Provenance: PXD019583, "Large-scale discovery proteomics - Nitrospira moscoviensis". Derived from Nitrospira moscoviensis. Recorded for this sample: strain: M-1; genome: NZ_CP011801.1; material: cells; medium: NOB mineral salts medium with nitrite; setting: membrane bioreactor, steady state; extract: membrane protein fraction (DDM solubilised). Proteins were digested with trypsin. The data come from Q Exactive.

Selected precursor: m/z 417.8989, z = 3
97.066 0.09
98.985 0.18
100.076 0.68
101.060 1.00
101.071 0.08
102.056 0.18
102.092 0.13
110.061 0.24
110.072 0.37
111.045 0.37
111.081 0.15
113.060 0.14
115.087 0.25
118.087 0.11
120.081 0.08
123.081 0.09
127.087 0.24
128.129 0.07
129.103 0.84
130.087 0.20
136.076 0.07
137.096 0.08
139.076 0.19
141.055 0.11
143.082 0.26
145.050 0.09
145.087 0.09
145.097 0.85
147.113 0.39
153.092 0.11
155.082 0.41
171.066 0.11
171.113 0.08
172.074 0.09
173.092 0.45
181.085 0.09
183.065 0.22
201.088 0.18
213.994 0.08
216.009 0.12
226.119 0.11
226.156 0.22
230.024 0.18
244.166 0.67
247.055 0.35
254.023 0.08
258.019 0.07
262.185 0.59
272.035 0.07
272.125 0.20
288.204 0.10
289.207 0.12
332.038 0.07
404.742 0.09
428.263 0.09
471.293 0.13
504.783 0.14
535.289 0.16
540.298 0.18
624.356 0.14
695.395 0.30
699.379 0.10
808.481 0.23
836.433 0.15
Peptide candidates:
* ATAAELASRHPK [0.99]
Precursor mass error: +1.4 ppm | Intensity explained: 43% | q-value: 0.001 | Protein match: D-arabinose 5-phosphate isomerase (kdsD, A0A0K2GFH1) | Location: 284-295
Explained peaks: imm E at 102.056, imm H at 110.072, y1-H2O at 129.103, y1-NH3 at 130.087, a2 at 145.097, y1 at 147.113, b2-H2O at 155.082, b2 at 173.092, b3-H2O at 226.119, y2-H2O at 226.156, y2 at 244.166, internal-AAE at 272.125, y7 2+ at 404.742, internal-LASR at 428.263, y9 2+ at 504.783, y10 2+ at 540.298, y5 at 624.356, y6 at 695.395, y7 at 808.481